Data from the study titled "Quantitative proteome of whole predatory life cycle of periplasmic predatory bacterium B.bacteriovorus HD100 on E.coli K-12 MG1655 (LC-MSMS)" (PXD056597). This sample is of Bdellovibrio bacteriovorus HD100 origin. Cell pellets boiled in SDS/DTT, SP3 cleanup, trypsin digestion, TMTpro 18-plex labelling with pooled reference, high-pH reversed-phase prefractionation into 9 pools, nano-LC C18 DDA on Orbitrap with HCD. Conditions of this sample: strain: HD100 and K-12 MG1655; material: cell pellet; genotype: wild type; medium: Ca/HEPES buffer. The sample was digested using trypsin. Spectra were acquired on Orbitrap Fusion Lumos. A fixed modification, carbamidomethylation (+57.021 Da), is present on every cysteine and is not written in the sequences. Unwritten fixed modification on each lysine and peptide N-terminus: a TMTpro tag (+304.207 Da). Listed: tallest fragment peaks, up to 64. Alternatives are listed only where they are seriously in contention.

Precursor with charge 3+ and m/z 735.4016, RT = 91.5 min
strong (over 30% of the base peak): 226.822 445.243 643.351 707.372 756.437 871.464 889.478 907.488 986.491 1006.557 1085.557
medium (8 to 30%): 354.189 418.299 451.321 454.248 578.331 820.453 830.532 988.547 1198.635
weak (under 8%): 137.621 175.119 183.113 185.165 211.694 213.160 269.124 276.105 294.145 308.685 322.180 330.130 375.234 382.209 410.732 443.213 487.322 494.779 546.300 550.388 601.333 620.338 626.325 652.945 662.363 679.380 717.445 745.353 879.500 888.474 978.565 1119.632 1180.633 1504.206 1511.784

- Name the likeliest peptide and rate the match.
  LCELSVIVDDLPGNLSR - 0.99

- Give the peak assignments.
  175.119,y1
375.234,y3
546.300,y5
643.351,y6
322.180,y6^2
756.437,y7
871.464,y8
986.491,y9
1085.557,y10
1198.635,y11
418.299,b1
578.331,b2
707.372,b3
820.453,b4
907.488,b5
1006.557,b6
1119.632,b7
626.325,y6-17
1180.633,y11-18
889.478,b5-18
988.547,b6-18
679.380,a3
978.565,a6
185.165,internal VI-28
213.160,internal VI
269.124,internal PGN
330.130,internal VDD
382.209,internal LPGN
443.213,internal IVDD